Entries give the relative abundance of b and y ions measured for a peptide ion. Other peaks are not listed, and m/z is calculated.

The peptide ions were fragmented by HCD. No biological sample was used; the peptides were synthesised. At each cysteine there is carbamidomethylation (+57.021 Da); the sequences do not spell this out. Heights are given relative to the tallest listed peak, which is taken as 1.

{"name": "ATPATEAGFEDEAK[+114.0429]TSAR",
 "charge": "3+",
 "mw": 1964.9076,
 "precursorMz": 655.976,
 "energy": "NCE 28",
 "moz": [173.09, 175.12, 246.16, 270.14, 333.19, 338.69, 374.21, 434.24, 438.73, 442.23, 496.24, 560.77, 634.30, 662.81, 676.37, 698.33, 699.33, 747.41, 762.85, 813.37, 848.89, 876.45, 897.42, 991.48, 1120.52, 1267.59, 1324.61, 1395.65],
 "y": [0.23, 0.08, 0.08, 0.14, 0.18, 0.12, 0.18, 0.53, 0.06, 0.05, 0.12, 0.06, 0.06, 0.15, 0.42, 0.21, 0.05, 0.38, 0.11, 0.47, 0.23, 0.17, 1.00, 0.30, 0.23, 0.06, 0.20, 0.12],
 "ion": ["b2+", "y1+", "y2+", "b3+", "y3+", "y5++", "y6++", "y4+", "y7++", "b5+", "y8++", "y9++", "y10++", "y11++", "y5+", "y12++", "b8+", "y6+", "y13++", "y14++", "y15++", "y7+", "y16++", "y8+", "y9+", "y10+", "y11+", "y12+"]}

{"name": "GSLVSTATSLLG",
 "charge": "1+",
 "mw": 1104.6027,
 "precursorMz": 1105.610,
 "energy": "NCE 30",
 "moz": [189.12, 258.14, 357.21, 444.25, 545.29, 616.33, 717.38, 804.41, 917.49],
 "y": [0.13, 0.85, 1.00, 0.52, 0.38, 0.68, 0.45, 0.20, 0.18],
 "ion": ["y2+", "b3+", "b4+", "b5+", "b6+", "b7+", "b8+", "b9+", "b10+"]}

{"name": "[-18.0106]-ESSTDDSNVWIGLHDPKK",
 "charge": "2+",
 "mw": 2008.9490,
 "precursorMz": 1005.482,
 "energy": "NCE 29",
 "moz": [147.11, 275.21, 372.26, 387.15, 487.29, 502.18, 617.20, 624.35, 697.38, 704.24, 737.43, 754.90, 794.45, 907.54, 917.35, 1093.62, 1103.43, 1192.68, 1306.73, 1393.76, 1638.70],
 "y": [0.12, 0.08, 1.00, 0.08, 0.10, 0.12, 0.18, 0.14, 0.19, 0.15, 0.06, 0.07, 0.75, 0.33, 0.66, 0.61, 0.16, 0.08, 0.07, 0.07, 0.33],
 "ion": ["y1+", "y2+", "y3+", "b4+", "y4+", "b5+", "b6+", "y5+", "y12++", "b7+", "y6+", "y13++", "y7+", "y8+", "b9+", "y9+", "b10+", "y10+", "y11+", "y12+", "b15+"]}